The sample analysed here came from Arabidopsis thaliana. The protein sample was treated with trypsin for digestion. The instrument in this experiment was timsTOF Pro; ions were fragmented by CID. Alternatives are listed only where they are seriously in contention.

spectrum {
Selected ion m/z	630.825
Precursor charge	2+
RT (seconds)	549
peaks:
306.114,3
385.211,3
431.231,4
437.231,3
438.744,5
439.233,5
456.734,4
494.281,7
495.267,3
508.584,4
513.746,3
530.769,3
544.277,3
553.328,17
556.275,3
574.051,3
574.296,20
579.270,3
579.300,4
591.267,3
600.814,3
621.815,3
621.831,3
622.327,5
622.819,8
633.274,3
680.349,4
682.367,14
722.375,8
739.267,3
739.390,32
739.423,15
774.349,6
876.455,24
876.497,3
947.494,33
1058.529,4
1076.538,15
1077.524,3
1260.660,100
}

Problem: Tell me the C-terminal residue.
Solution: Arginine (R)

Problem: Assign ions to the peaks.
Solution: 553.328 y4; 682.367 y5 +E; 739.390 y6 +G; 876.455 y7 +H; 947.494 y8 +A; 1076.538 y9 +E; 574.296 y10^2 +A; 385.211 b4; 579.300 b6 +HG; 722.375 y6-NH3; 1058.529 y9-H2O; 621.815 prec-H2O^2; 622.327 prec-NH3^2; 1260.660 prec

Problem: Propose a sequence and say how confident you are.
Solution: LAEAHGEHLQR [99%]

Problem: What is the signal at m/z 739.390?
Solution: The ion y6 accounts for m/z 739.390: the last 6 residues (GEHLQR), charge 1+.

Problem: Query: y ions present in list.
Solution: y4, y5, y6, y7, y8, y9 and y10.